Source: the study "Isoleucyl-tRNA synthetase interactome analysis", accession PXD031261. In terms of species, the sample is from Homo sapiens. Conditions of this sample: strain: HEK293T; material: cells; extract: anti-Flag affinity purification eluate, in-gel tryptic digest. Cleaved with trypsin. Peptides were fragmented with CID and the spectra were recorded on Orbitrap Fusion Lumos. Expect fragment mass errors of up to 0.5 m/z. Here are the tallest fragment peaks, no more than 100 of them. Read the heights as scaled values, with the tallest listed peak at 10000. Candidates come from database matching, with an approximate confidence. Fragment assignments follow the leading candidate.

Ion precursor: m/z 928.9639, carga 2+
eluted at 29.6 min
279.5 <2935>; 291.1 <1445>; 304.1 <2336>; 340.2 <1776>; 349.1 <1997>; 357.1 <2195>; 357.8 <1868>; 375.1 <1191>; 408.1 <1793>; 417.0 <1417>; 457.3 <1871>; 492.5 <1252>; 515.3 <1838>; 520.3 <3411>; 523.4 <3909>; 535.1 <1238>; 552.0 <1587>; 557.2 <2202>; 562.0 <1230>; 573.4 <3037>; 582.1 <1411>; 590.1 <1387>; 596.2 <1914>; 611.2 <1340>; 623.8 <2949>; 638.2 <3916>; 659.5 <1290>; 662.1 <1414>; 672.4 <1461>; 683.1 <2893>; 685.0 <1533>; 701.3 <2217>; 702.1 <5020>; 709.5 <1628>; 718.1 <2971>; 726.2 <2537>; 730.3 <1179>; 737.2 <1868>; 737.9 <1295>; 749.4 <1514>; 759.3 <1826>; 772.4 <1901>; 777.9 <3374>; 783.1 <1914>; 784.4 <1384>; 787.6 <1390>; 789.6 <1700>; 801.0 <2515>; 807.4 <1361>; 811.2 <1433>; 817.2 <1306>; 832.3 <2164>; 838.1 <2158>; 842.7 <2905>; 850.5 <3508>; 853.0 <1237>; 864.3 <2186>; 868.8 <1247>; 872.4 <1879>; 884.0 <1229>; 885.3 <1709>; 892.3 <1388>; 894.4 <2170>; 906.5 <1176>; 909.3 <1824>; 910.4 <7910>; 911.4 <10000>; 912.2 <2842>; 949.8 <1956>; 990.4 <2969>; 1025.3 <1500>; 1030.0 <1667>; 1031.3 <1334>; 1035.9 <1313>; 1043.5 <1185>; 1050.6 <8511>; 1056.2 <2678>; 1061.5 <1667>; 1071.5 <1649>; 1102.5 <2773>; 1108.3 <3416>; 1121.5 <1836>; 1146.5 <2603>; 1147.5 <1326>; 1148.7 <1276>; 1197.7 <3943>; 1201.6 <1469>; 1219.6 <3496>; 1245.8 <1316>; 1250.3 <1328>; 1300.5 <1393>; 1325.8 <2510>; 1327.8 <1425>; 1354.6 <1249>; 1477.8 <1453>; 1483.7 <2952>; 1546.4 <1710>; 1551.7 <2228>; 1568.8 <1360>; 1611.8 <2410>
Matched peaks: y4 at 523.4, y5 +D at 638.2, y7 +LV at 850.5, y9 +TV at 1050.6, y10 +F at 1197.7, y12 +GA at 1325.8, y14 +EN at 1568.8, b7 at 807.4, b11 at 1219.6, b14 +DNY at 1611.8, b4-NH3 at 515.3, b10-H2O at 1102.5, b11-H2O at 1201.6
Potential peptides:
1. C[+57.0215]KENGAFTVLVDNYVK (prob. 99%)
Modifications: carbamidomethylation on C1; Monoisotopic mass: 1855.9138 Da; Error: -0.3 ppm; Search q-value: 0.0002; Protein match: Isoleucine--tRNA ligase, cytoplasmic (IARS1, P41252); Taxon: Homo sapiens; Observed mass: 1855.913 Da